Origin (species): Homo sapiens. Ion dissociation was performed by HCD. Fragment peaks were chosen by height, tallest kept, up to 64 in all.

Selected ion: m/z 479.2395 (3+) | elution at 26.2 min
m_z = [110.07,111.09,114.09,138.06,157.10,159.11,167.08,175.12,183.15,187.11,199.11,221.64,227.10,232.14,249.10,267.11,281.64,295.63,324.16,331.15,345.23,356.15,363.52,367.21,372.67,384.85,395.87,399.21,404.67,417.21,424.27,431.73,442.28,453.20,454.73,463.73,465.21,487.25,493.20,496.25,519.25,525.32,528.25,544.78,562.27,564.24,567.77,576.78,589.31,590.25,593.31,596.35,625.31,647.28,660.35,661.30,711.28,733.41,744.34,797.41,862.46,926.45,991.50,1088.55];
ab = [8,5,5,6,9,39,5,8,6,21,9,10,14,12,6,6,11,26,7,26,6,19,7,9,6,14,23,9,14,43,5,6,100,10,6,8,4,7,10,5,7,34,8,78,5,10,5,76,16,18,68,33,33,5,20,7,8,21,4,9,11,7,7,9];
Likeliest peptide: VSPPEEHAM[+15.9949]PIGR
P(correct): 99%
Mods: oxidation on M9
Calculated monoisotopic mass: 1434.6925 Da
Error: +2.9 ppm
Explained intensity: 78%
Bonds covered: 11 of 12
From protein: Transcription factor ETV6 (ETV6, P41212)
Protein positions: 322-334
Taxon: Homo sapiens
Neutral mass: 1434.697 Da
Peak labels: y_4 (442.28) | y_10-CH4SO(2+) (544.78) | y_10(2+) (576.78) | y_11-CH4SO(2+) (593.31) | y_11(3+) (417.21) | a_2 (159.11) | y_5-CH4SO (525.32) | y_6-CH4SO (596.35) | y_11(2+) (625.31) | b_2 (187.11) | y_7-CH4SO (733.41) | y_6 (660.35) | int. PEE (356.15) | y_5 (589.31) | y_10(3+) (384.85) | y_2 (232.14) | y_8-CH4SO (862.46) | int. PPEE (453.20) | int. PEEHA (564.24) | y_4(2+) (221.64) | int. PEEH (493.20) | y_7-CH4SO(2+) (367.21) | y_7 (797.41) | y_10-CH4SO (1088.55) | y_7(2+) (399.21) | y_8(2+) (463.73) | y_1 (175.12) | int. PEEHAM[+15.9949] (711.28) | immonium H (110.07) | y_9(2+) (528.25) | int. PPEEHA (661.30) | int. PPE (324.16) | y_8 (926.45) | y_9-H2O(2+) (519.25) | y_9-CH4SO (991.50) | y_8-H2O(2+) (454.73) | y_8-CH4SO(2+) (431.73) | y_3 (345.23) | y_10-H2O(2+) (567.77) | y_9-CH4SO(2+) (496.25) | y_4-H2O (424.27)